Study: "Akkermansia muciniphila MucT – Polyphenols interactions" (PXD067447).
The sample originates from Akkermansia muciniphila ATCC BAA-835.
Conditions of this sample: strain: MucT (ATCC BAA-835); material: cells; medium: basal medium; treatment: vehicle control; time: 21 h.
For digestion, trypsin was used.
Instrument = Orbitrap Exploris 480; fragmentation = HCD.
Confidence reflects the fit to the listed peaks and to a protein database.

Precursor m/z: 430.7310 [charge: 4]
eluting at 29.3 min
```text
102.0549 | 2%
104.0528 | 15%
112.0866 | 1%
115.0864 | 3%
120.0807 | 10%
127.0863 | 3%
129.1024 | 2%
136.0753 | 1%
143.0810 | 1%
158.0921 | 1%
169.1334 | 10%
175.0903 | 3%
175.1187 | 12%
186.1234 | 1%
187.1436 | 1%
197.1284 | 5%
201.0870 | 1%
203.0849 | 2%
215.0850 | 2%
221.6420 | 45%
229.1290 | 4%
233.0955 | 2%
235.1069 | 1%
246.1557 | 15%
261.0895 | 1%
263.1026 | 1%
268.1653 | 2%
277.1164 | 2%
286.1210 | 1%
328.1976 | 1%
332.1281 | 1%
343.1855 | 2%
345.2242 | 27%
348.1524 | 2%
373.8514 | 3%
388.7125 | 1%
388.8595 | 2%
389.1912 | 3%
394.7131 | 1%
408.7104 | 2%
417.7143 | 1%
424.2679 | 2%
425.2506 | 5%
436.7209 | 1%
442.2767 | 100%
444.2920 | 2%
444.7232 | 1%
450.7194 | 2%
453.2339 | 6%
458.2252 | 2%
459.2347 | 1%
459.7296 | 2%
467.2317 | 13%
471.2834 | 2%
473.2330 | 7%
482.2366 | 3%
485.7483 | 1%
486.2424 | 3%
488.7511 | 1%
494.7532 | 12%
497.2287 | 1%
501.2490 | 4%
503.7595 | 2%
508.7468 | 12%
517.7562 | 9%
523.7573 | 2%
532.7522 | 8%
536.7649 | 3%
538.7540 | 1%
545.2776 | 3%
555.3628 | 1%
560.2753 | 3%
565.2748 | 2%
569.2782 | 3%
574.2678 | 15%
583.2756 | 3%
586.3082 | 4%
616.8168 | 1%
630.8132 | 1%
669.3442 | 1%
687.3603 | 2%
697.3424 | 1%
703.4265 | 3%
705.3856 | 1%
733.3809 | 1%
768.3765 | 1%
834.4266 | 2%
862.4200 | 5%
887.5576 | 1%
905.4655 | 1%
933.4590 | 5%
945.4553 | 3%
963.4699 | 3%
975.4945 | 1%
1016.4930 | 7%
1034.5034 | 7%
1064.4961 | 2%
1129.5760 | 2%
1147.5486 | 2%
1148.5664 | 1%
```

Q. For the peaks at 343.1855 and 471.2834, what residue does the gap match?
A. The two peaks differ by 128.0979; this matches lysine (K), residue mass 128.0950.

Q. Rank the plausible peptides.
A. {"RWKDFEAMTLPVAR": 0.99}

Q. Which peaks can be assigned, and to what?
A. 102.0549 [imm. E], 104.0528 [imm. M], 112.0866 [imm. R-NH3], 120.0807 [imm. F], 158.0921 [y1-NH3], 169.1334 [int PV-CO], 175.0903 [int AM-CO], 175.1187 [y1], 197.1284 [int PV], 201.0870 [int EA], 203.0849 [int AM], 215.0850 [int MT-H2O], 221.6420 [y4++], 229.1290 [y2-NH3], 233.0955 [int MT], 235.1069 [int DF-CO], 246.1557 [y2], 263.1026 [int DF], 268.1653 [int PVA], 277.1164 [int FE], 328.1976 [y3-NH3], 332.1281 [int EAM], 343.1855 [b2], 345.2242 [y3], 348.1524 [int FEA], 424.2679 [y4-H2O], 425.2506 [y4-NH3], 442.2767 [y4], 458.2252 [b7-H2O++], 459.2347 [b11+++], 467.2317 [b7++], 471.2834 [b3], 532.7522 [b8++], 555.3628 [y5], 569.2782 [b4-NH3], 574.2678 [b9-H2O++], 583.2756 [b9++], 586.3082 [b4], 630.8132 [b10-H2O++], 705.3856 [a5], 733.3809 [b5], 834.4266 [a6], 862.4200 [b6], 905.4655 [a7], 933.4590 [b7], 1064.4961 [b8]

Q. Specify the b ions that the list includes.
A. b2, b3, b4, b5, b6, b7, b8, b9 and b11.

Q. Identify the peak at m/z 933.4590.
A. For m/z 933.4590, the assignment is b7: the first 7 residues (RWKDFEA), charge 1+.

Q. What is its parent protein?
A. Adenylate kinase (adk, B2UQN1), residues 168 to 181.

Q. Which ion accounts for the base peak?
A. Peak m/z 442.2767 -> y4: the last 4 residues (PVAR), charge 1+.